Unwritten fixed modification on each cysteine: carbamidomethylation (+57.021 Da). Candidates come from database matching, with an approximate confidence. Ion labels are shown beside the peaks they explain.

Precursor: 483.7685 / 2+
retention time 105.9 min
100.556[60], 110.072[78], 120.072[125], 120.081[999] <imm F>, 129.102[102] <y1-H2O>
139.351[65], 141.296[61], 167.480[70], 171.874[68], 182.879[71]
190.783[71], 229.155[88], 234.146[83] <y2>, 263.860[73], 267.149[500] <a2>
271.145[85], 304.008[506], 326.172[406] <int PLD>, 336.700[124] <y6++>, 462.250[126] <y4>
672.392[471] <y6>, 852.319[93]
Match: FFPLDLSK
Reliability: strong, 90%
PTMs: none | Chemical formula: C48H71N9O12 | Theoretical neutral mass: 965.5222 Da | Explained intensity: 65% | Cleavages seen: 3 of 7 | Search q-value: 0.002 | Taxon: Helicobacter cinaedi | Measured neutral mass: 965.522 Da

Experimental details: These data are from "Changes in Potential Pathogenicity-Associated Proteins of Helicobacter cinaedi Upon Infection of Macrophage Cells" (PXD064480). The sample derives from Helicobacter cinaedi CCUG 18818 = ATCC BAA-847. Conditions of this sample: strain: ATCC BAA-847. The enzyme used for digestion was trypsin. Acquisition instrument: Q Exactive HF.